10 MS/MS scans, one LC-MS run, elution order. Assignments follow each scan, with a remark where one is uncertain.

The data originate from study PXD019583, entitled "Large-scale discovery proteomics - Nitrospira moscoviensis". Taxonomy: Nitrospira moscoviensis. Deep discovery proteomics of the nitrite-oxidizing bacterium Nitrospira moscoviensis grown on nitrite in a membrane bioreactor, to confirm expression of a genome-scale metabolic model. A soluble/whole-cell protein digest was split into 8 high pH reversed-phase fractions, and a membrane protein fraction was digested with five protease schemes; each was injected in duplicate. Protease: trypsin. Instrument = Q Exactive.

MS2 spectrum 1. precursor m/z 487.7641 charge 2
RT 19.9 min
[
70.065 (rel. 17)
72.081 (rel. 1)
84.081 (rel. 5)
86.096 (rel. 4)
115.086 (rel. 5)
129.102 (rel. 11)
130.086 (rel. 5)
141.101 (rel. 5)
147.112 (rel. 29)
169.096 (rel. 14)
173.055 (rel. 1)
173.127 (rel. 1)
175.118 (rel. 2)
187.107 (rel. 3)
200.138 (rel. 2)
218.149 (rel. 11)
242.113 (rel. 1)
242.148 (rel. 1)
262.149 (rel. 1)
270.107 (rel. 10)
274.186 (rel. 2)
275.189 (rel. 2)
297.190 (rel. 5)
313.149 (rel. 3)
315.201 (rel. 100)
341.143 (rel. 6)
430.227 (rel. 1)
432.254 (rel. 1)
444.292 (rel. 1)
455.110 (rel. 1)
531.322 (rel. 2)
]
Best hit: EGASVVVTGR (confidence 90%)
Annotated peaks: 72.08 (immonium V) | 175.12 (y1) | 432.25 (y4) | 531.32 (y5)

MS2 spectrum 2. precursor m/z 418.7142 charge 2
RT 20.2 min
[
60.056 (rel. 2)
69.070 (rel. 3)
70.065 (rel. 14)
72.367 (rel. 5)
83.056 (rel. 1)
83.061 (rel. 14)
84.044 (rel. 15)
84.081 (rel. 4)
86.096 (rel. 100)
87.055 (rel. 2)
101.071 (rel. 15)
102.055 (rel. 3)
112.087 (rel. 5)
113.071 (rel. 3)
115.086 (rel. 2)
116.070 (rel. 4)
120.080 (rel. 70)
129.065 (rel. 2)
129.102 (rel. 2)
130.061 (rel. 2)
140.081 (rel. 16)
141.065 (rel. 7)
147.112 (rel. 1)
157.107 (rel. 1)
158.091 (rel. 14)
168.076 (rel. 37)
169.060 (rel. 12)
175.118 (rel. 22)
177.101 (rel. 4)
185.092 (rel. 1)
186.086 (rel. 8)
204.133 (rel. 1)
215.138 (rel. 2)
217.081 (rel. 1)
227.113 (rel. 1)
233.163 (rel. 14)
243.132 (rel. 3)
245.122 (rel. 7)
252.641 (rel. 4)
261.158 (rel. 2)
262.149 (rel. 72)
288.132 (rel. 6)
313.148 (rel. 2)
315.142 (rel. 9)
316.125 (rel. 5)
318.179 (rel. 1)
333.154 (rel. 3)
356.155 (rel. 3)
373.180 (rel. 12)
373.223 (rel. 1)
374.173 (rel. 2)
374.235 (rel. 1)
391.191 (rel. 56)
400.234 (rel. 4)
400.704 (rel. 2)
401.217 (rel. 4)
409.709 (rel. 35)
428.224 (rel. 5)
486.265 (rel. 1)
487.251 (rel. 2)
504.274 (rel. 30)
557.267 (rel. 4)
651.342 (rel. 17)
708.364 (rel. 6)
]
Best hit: QGFIESR (confidence 99%)
Annotated peaks: 84.04 (immonium E-H2O) | 86.10 (immonium L/I) | 101.07 (a1) | 102.06 (immonium E) | 112.09 (immonium R-NH3) | 120.08 (immonium F) | 157.11 (y1-H2O) | 158.09 (a2) | 168.08 (b2-H2O) | 169.06 (b2-NH3) | 175.12 (y1) | 186.09 (b2) | 215.14 (internal IE-CO) | 217.08 (internal ES) | 233.16 (internal FI-CO) | 243.13 (internal IE) | 245.12 (y2-NH3) | 252.64 (y4^2) | 261.16 (internal FI) | 262.15 (y2) | 315.14 (b3-H2O) | 316.13 (b3-NH3) | 318.18 (internal GFI) | 333.15 (b3) | 373.18 (y3-H2O) | 391.19 (y3) | 409.71 (parent-H2O^2) | 428.22 (b4-H2O) | 486.27 (y4-H2O) | 487.25 (y4-NH3) | 504.27 (y4) | 557.27 (b5-H2O) | 651.34 (y5) | 708.36 (y6)

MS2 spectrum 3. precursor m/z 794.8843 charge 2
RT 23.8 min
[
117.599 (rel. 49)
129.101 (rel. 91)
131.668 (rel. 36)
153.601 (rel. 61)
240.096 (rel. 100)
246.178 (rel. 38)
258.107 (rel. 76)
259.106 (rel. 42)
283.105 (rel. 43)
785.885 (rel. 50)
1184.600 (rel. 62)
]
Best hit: EQFGAEQRGDGPAVK (confidence 60%)
Annotated peaks: 129.10 (y1-H2O) | 240.10 (b2-H2O) | 246.18 (y2) | 258.11 (b2) | 785.89 (parent-H2O^2) | 1184.60 (y12)

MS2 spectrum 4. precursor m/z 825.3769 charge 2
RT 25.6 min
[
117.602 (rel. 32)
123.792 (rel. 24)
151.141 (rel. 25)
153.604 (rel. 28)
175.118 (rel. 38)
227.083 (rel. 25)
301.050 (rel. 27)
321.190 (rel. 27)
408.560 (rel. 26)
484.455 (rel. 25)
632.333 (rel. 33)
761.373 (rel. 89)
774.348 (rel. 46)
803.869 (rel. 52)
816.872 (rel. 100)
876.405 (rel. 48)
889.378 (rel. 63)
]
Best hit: RGSLNMDDEGTPTTR (confidence 90%)
Annotated peaks: 175.12 (y1) | 632.33 (y6) | 761.37 (y7) | 774.35 (b7) | 876.41 (y8) | 889.38 (b8)

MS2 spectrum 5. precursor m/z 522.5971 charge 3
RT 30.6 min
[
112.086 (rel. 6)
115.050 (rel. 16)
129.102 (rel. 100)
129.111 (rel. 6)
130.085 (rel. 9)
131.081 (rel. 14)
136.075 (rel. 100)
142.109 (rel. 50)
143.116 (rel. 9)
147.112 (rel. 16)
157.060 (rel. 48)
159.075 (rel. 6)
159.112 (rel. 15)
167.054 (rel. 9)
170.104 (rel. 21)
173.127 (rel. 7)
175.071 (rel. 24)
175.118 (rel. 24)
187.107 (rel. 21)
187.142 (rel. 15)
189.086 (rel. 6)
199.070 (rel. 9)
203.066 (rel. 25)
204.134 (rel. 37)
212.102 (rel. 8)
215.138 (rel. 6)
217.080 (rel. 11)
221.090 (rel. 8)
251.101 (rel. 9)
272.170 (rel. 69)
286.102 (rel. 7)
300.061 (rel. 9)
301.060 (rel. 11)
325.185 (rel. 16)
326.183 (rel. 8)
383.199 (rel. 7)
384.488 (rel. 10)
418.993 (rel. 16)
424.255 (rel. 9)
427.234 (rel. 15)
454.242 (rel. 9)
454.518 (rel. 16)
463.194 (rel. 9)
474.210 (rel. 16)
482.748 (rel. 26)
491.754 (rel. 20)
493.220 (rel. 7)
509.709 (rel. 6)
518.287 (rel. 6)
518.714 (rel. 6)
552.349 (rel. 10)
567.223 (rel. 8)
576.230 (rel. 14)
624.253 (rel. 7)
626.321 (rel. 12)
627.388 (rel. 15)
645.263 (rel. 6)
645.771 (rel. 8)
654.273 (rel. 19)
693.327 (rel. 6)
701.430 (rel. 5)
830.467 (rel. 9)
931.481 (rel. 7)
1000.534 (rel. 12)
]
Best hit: VSESVSM(+15.99)EEGIVKR (confidence 90%)
Annotated peaks: 112.09 (immonium R-NH3) | 159.11 (a2) | 175.12 (y1) | 187.11 (b2) | 701.43 (y6) | 830.47 (y7)

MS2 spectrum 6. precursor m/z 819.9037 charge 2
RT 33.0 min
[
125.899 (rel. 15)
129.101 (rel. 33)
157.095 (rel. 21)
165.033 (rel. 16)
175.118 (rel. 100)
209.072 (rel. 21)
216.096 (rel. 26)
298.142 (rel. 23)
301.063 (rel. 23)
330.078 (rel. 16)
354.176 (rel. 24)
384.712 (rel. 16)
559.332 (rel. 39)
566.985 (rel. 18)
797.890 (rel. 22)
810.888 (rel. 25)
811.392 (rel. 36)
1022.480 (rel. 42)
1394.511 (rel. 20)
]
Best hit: GVNTEVYTTDEVRR (confidence 60%)
Annotated peaks: 129.10 (a2) | 157.10 (b2) | 175.12 (y1) | 216.10 (internal NT) | 354.18 (b4-H2O) | 559.33 (y4) | 810.89 (parent-H2O^2) | 811.39 (parent-NH3^2) | 1022.48 (y8-NH3)

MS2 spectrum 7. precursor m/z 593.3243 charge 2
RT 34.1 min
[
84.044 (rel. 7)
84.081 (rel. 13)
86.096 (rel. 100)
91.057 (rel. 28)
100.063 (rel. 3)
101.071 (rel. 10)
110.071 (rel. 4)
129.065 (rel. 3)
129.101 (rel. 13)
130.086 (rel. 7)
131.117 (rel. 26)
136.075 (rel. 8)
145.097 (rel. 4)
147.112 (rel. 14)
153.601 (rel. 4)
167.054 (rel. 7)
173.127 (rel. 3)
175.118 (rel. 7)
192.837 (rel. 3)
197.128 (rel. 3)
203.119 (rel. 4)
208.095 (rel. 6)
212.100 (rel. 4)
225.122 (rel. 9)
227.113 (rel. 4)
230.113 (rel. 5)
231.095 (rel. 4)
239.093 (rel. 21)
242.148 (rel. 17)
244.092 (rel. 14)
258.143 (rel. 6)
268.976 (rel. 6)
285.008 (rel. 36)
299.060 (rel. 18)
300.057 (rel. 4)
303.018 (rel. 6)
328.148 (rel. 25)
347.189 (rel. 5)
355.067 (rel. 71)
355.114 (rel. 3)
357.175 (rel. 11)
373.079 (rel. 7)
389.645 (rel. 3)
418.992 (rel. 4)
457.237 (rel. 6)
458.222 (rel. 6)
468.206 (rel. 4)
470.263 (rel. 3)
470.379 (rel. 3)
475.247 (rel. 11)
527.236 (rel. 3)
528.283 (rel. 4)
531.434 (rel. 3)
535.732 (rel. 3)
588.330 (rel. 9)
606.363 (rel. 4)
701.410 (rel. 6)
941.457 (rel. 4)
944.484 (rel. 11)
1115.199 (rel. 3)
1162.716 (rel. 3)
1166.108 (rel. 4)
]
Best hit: LQDQLIQAEK (confidence 99%)
Annotated peaks: 84.04 (immonium E-H2O) | 84.08 (immonium K-NH3) | 86.10 (immonium L/I) | 101.07 (immonium Q) | 129.10 (y1-H2O) | 130.09 (y1-NH3) | 147.11 (y1) | 225.12 (b2-NH3) | 242.15 (b2) | 258.14 (y2-H2O) | 347.19 (y3) | 357.18 (b3) | 457.24 (y4-H2O) | 458.22 (y4-NH3) | 468.21 (b4-NH3) | 475.25 (y4) | 588.33 (y5) | 701.41 (y6)

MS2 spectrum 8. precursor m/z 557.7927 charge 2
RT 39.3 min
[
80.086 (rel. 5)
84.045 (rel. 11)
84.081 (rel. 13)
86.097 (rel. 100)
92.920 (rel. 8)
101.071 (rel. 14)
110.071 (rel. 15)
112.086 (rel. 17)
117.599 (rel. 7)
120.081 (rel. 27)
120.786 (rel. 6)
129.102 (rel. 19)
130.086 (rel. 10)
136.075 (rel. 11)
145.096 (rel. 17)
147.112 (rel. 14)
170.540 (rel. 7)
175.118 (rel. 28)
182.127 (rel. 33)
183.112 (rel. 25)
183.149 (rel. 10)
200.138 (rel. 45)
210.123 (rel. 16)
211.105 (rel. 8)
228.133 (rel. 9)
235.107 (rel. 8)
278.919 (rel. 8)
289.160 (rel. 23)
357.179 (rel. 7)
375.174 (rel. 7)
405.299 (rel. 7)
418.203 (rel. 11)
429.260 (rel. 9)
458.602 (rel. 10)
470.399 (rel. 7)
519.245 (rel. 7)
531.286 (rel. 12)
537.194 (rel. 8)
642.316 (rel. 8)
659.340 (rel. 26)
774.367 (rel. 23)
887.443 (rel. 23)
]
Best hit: QVLDQLENR (confidence 99%)
Annotated peaks: 84.05 (immonium E-H2O) | 86.10 (immonium L/I) | 101.07 (a1) | 112.09 (immonium R-NH3) | 175.12 (y1) | 200.14 (a2) | 210.12 (b2-H2O) | 211.11 (b2-NH3) | 228.13 (b2) | 289.16 (y2) | 418.20 (y3) | 531.29 (y4) | 642.32 (y5-NH3) | 659.34 (y5) | 774.37 (y6) | 887.44 (y7)

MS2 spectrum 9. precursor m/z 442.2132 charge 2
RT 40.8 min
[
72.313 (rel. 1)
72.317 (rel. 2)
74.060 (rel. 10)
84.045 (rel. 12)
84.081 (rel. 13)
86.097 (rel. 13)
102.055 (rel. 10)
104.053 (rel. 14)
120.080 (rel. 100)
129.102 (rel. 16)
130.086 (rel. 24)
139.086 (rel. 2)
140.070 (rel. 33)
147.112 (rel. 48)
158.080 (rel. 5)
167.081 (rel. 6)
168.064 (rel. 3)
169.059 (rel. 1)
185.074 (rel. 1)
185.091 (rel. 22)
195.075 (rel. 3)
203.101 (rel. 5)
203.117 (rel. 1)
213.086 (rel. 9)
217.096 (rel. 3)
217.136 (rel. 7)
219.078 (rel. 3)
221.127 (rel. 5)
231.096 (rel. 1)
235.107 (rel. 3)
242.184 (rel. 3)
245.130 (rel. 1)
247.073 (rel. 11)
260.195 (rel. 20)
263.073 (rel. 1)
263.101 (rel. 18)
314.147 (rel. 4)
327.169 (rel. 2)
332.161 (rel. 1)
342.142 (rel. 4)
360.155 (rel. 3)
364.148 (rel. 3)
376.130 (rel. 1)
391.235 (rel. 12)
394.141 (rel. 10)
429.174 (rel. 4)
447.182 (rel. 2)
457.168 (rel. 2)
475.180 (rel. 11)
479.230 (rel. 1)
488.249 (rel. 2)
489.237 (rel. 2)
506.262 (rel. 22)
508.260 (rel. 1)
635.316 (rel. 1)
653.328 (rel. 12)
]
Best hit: ETFDMIK (confidence 99%)
Annotated peaks: 74.06 (immonium T) | 84.05 (immonium E-H2O) | 84.08 (immonium K-NH3) | 86.10 (immonium L/I) | 102.06 (a1) | 104.05 (immonium M) | 120.08 (immonium F) | 129.10 (y1-H2O) | 130.09 (y1-NH3) | 147.11 (y1) | 203.10 (a2) | 213.09 (b2-H2O) | 217.14 (internal MI-CO) | 219.08 (internal DM-CO) | 231.10 (b2) | 235.11 (internal FD-CO) | 242.18 (y2-H2O) | 245.13 (internal MI) | 247.07 (internal DM) | 260.20 (y2) | 263.10 (internal FD) | 327.17 (y5^2) | 360.16 (b3-H2O) | 364.15 (internal TFD) | 391.24 (y3) | 394.14 (internal FDM) | 475.18 (b4-H2O) | 488.25 (y4-H2O) | 489.24 (y4-NH3) | 506.26 (y4) | 635.32 (y5-H2O) | 653.33 (y5)

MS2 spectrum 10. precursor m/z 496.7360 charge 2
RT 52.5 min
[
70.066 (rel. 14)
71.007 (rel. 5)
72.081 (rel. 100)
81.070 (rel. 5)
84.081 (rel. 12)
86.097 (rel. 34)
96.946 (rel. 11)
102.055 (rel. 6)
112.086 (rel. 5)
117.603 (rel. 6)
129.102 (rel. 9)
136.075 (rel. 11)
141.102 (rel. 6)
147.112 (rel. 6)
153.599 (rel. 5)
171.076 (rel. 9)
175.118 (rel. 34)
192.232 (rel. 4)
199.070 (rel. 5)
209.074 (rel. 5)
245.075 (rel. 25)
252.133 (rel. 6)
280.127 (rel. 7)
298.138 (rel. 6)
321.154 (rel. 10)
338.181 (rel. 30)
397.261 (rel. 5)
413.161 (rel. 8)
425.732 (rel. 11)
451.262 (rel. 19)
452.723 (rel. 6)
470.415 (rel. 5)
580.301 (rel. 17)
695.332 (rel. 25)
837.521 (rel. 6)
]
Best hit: (-17.03)-QSVDEIYR (confidence 99%)
Annotated peaks: 72.08 (immonium V) | 86.10 (immonium L/I) | 102.06 (immonium E) | 112.09 (immonium R-NH3) | 136.08 (immonium Y) | 171.08 (a2) | 175.12 (y1) | 199.07 (b2) | 245.08 (internal DE) | 280.13 (b3-H2O) | 298.14 (b3) | 321.15 (y2-NH3) | 338.18 (y2) | 413.16 (b4) | 451.26 (y3) | 580.30 (y4) | 695.33 (y5)